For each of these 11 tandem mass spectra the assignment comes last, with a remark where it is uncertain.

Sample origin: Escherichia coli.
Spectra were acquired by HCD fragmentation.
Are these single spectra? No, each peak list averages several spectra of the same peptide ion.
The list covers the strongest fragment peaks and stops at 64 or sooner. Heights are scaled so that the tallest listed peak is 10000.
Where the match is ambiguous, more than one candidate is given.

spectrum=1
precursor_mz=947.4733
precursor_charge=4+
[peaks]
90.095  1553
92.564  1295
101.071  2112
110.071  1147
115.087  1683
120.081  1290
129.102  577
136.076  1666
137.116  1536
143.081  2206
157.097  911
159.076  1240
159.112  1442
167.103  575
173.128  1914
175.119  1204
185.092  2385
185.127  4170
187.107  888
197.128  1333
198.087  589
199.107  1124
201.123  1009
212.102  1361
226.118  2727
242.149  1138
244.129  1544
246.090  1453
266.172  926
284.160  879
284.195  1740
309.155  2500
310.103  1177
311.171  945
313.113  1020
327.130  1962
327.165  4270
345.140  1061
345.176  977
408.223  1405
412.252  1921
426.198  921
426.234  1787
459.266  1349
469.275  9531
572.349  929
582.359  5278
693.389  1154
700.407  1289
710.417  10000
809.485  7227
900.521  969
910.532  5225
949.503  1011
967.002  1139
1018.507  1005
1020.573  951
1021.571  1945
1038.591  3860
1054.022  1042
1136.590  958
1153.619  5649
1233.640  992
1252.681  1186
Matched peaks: b2-H2O (185.092), imm(Q) (101.071), y4 (459.266), imm(F) (120.081), y6 (700.407), y1 (175.119), imm(H) (110.071), y8 (900.521), y5 (572.349)
Top candidate: TTTVN[+0.9840]GGTVHFKGEVVNAAC[+57.0215]AVDAGSVDQTVQLGQVR (0.50); or TTTVNGGTVHFKGEVVN[+0.9840]AAC[+57.0215]AVDAGSVDQTVQLGQVR (0.10); or another sequence or form (0.40)

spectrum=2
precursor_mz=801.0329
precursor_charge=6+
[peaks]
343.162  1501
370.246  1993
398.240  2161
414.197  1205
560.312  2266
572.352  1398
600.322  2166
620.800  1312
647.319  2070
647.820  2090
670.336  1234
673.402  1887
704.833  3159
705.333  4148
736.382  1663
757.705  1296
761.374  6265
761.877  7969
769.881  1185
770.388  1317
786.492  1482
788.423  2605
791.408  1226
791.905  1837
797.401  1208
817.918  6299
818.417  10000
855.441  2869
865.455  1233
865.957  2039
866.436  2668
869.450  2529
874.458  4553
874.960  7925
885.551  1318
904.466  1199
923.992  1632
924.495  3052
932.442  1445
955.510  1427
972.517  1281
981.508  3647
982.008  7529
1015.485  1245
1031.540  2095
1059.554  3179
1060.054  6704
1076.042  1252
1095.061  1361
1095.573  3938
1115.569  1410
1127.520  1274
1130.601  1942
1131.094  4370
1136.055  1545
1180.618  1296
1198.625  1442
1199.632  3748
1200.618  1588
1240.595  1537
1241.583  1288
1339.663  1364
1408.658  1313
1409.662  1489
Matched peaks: b14++ isotope (761.877), b14++ (761.374), y10-H2O (1059.554), y16++ (866.436), y15-H2O++ (791.905), y14++ (736.382), b20-H2O++ (1127.520)
Top candidate: TLAAQFN[+0.9840]RPGHDIVDHYTYAFMGDGC[+57.0215]MMEGISHEVC[+57.0215]SLAGTLK (0.60); or another sequence or form (0.40)

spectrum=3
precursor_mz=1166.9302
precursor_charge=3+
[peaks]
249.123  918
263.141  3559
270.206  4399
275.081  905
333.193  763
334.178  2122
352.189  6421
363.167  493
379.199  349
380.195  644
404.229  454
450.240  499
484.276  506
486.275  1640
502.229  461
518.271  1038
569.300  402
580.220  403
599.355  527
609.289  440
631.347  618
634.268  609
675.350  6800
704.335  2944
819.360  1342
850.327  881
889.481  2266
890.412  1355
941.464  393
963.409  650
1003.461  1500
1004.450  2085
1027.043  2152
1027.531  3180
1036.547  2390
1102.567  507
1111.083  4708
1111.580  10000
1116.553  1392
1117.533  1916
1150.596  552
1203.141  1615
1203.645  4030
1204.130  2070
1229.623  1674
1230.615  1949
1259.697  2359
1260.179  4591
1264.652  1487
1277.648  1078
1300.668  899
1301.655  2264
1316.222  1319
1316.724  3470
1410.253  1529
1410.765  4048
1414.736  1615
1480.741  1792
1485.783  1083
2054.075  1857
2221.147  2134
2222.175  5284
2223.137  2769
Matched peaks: y21++ (1111.580), y21 (2222.175), y24++ (1260.179), y27++ (1410.765), y23++ (1203.645), y25++ (1316.724), y19++ (1027.531), y6 (704.335), y12 (1301.655), y9 (1004.450), y23++ isotope (1204.130), y11 (1230.615), y10 (1117.533), y19 (2054.075), y13 (1414.736), y8 (890.412), y7 (819.360), y14 (1485.783), b12 (1277.648), y4 (518.271), b2 (249.123), int. NC[+57.0215] (275.081), b8-NH3 (850.327), y2 (333.193), b9-NH3 (963.409), y21-H2O++ (1102.567), b3 (363.167), y3 (404.229), int. PAPEVD (609.289), b5 (580.220), int. PEVDK (569.300)
Top candidate: TFNC[+57.0215]GVGMIIALPAPEVDKALALLNAN[+0.9840]GENAWK (0.99)

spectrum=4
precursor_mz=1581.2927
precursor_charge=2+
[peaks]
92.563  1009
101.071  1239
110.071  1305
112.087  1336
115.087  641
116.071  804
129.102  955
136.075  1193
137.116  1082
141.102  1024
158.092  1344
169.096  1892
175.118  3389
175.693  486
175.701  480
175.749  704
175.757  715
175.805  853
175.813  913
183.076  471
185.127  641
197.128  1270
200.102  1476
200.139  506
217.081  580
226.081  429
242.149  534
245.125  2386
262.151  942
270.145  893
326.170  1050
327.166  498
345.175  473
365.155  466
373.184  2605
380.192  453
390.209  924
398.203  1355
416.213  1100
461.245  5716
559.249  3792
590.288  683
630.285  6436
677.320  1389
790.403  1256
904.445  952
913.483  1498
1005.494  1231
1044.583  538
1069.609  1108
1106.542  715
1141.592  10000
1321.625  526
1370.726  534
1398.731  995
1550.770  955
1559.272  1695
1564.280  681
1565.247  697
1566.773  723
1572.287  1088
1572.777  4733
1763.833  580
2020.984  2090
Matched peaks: b11 (1141.592), y4 (461.245), p-NH3++ (1572.777), y1 (175.118), y3-NH3 (373.184), y2-NH3 (245.125), y19 (2020.984), b9 (913.483), int. AQ (200.102), y6 (677.320), b5-H2O (398.203), y1-NH3 (158.092), imm(R-NH3) (112.087), y7 (790.403), imm(Q) (101.071), y9 (1005.494), b5 (416.213), p-H2O++ (1572.287), b14 (1398.731), y8 (904.445), y2 (262.151), y3 (390.209), b3-H2O (270.145), y10 (1106.542), y5 (590.288), int. SE (217.081), y16 (1763.833), int. LGA (242.149), a14 (1370.726), y12 (1321.625), b4-H2O (327.166), b4 (345.175)
Top candidate: SSLGAVQNRLDSAVTNLNNTTTNLSEAQSR (0.99)

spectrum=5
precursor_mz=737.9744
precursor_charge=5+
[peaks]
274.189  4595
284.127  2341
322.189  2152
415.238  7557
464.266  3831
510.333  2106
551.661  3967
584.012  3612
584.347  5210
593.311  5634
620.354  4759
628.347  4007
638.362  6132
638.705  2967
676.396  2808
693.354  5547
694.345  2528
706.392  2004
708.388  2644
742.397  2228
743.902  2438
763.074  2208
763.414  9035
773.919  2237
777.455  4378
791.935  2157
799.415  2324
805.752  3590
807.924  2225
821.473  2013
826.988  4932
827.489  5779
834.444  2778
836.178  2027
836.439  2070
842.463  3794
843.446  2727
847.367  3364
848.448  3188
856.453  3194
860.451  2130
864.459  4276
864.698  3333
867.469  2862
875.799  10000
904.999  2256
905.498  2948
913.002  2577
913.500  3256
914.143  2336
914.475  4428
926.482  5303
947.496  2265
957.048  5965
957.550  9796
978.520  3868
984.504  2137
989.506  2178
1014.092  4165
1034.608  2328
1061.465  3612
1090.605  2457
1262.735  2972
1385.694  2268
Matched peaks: y2 (274.189), y10++ (628.347), y16++ (978.520), y15++ isotope (913.500), y14++ (856.453), y15++ (913.002), y12++ (742.397), y24+++ (989.506), y13++ (791.935)
Top candidate: TMLFNIHTLDWDDKMLEVLDIPREM[+15.9949]LPEVR (0.90)

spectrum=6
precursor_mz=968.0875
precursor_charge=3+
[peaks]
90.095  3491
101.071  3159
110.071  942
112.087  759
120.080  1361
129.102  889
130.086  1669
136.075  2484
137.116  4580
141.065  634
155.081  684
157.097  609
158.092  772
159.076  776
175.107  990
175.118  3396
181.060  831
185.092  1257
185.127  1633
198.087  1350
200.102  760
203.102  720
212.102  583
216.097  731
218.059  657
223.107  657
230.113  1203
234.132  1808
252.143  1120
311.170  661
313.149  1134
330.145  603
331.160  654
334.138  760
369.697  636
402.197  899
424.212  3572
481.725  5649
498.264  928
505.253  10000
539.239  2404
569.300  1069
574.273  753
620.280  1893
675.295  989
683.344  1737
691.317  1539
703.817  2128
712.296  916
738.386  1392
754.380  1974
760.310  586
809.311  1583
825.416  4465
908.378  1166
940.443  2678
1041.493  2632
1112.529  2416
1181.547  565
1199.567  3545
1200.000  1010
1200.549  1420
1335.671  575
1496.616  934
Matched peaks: y4 (505.253), y8++ (481.725), y7++ (424.212), y1 (175.118), imm(Q) (101.071), y9++ (539.239), y12++ (703.817), y5 (620.280), y6 (691.317), imm(F) (120.080), b2-H2O (185.092), b3-H2O (313.149), a2 (175.107), b12 (1496.616), b4 (402.197), y1-NH3 (158.092), imm(R-NH3) (112.087), b2 (203.102), b3 (331.160)
Top candidate: TTQAFSQDC[+57.0215]RWDTLDDDRAN[+0.9840]GC[+57.0215]IR (0.90)

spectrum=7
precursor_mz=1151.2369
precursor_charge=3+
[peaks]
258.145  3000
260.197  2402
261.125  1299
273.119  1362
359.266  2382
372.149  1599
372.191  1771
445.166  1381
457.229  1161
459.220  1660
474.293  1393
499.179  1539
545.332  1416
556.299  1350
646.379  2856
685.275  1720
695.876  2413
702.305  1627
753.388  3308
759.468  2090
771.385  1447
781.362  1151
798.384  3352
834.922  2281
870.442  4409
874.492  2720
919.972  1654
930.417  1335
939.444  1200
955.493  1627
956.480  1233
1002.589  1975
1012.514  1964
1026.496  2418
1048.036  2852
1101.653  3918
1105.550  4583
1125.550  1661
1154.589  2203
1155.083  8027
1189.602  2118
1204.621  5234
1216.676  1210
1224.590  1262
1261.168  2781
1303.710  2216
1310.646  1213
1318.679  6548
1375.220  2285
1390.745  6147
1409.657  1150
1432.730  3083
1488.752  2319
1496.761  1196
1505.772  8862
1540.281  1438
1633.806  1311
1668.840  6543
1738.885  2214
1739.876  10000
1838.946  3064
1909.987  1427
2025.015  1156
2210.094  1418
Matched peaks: y16 (1739.876), y14 (1505.772), y22++ (1155.083), y25++ (1318.679), y15 (1668.840), y13 (1390.745), y23++ (1204.621), y21++ (1105.550), y16++ (870.442), y10 (1101.653), y14++ (753.388), y27++ (1432.730), y17 (1838.946), b3 (258.145), y6 (646.379), y20++ (1048.036), y24++ (1261.168), y8 (874.492), y13++ (695.876), y2 (260.197), y3 (359.266), y14-NH3 (1488.752), y26++ (1375.220), y15++ (834.922), y12 (1303.710), y7 (759.468), y9 (1002.589), y19++ (1012.514), b7-H2O (685.275), b11-H2O (1125.550), y17++ (919.972), y18++ (955.493), int. DANA (372.149), y29++ (1540.281), y18 (1909.987), y21 (2210.094), y5 (545.332), y4 (474.293), y11 (1216.676), y28++ (1496.761), int. DIDL (457.229)
Top candidate: SVAN[+0.9840]SQDIDLVVDANAVAYN[+0.9840]SSDVKDITADVLK (0.98)

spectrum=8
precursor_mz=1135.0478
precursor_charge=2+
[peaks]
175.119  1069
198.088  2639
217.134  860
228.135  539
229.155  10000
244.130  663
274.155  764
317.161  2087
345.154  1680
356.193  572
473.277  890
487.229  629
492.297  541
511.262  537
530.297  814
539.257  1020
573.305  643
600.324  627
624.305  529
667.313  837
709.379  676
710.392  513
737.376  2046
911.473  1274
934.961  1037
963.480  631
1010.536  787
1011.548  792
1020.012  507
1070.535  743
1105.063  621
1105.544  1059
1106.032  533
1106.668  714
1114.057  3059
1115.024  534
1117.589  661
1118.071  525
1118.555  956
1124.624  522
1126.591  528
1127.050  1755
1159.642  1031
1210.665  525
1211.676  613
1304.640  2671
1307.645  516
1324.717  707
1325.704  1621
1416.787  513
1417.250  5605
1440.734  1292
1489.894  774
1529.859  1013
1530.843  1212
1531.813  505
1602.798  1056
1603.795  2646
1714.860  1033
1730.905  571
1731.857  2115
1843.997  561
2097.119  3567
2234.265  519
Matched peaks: y14 (1603.795), y15 (1731.857), y12 (1325.704), y13 (1440.734), y8 (911.473), y1 (175.119), y16++ (934.961), y15-NH3 (1714.860), y9 isotope (1011.548), y9 (1010.536), y19++ (1070.535), y17++ (963.480), y11 isotope (1211.676), y4 (492.297), y11 (1210.665), y6 (710.392), y18++ (1020.012)
Top candidate: [+42.0106]-STLGHQYDN[+0.9840]SLVSNAFGFLR (0.85); or [+42.0106]-STLGHQYDNSLVSN[+0.9840]AFGFLR (0.15)

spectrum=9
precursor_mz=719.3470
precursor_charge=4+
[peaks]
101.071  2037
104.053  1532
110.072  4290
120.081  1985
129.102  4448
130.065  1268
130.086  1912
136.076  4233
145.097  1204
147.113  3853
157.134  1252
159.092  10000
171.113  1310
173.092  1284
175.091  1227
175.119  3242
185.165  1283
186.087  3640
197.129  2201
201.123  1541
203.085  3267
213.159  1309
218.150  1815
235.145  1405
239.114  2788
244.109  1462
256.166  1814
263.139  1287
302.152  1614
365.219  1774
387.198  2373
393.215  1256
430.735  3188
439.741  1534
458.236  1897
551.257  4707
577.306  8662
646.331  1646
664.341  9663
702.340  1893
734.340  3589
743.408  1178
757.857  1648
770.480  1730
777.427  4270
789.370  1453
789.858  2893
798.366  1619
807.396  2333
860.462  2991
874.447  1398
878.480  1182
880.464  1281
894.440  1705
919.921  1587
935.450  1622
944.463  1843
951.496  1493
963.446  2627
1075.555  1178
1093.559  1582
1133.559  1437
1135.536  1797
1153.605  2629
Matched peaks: imm(W) (159.092), b7 (664.341), b6 (551.257), y1-H2O (129.102), imm(H) (110.072), b8 (777.427), y1 (147.113), int. NA (186.087), y14++ (734.340), b9-H2O++ (430.735), b9-H2O (860.462), b2 (239.114), y8 (807.396), imm(Q) (101.071), imm(F) (120.081), y1-NH3 (130.086), y14-CH4SO++ (702.340), y9 (944.463), y2 (218.150), b7-H2O (646.331), y17++ (919.921), b12 (1093.559), y2-NH3 (201.123), b9++ (439.741), imm(M) (104.053), int. GW (244.109), int. TA (173.092), y9-CH4SO (880.464), int. TA-CO (145.097), b9 (878.480), y8-CH4SO (743.408), b12-H2O (1075.555)
Top candidate: THGPSALLTASGWQSTGMFHNASGM[+15.9949]LAK (0.98)

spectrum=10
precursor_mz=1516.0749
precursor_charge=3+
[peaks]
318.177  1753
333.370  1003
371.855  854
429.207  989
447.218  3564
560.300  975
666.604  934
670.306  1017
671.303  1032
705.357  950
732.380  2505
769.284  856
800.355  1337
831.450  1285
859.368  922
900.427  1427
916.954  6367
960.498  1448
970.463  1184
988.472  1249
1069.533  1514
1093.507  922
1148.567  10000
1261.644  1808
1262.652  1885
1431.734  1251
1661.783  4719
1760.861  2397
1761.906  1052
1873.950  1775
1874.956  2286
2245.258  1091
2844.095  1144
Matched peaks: y11 (1148.567), y16 (1661.783), y4 (447.218), y7 (732.380), y17 (1760.861), y18 isotope (1874.956), y12 isotope (1262.652), y12 (1261.644), y18 (1873.950), y3 (318.177), b11-H2O (1069.533), y9 (960.498), b9-NH3 (900.427), b8-H2O (800.355), y8 (831.450), y14 (1431.734), b10 (988.472), b10-H2O (970.463), b7-NH3 (670.306), y4-H2O (429.207), y5 (560.300)
Top candidate: SVIGNSEMVAVTYEGFTTDLSVGN[+0.9840]TVLVDDGLIGMEVTAIEGNK (0.90)

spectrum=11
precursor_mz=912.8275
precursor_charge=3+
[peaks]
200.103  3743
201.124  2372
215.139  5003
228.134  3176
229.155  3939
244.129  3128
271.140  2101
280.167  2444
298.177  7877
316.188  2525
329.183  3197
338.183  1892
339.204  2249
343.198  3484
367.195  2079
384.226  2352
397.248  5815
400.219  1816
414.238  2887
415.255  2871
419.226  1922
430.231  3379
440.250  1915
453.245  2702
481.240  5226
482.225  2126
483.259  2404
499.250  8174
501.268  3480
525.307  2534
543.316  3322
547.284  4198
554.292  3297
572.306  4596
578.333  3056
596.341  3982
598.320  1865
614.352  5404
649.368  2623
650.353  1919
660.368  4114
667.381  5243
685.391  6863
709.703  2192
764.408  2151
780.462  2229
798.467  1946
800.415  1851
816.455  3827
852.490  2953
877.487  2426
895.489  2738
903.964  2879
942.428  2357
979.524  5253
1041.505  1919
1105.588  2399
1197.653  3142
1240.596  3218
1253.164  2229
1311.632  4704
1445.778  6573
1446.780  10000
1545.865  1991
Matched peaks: y16 isotope (1446.780), y16 (1445.778), y11 (979.524), b2 (215.139), y7 (547.284), y8 (660.368), y10 (816.455), b3 (343.198), int. IGAS (329.183), y25++ (1197.653), b4 (414.238), y23++ (1105.588), y26-NH3++ (1253.164), y17-NH3++ (764.408), y5 (419.226), int. SLH (338.183), y10-NH3++ (400.219)
Top candidate: TIQALN[+0.9840]NVSLHVPAGQIYGVIGASGAGK (0.50); or TIQALNN[+0.9840]VSLHVPAGQIYGVIGASGAGK (0.40)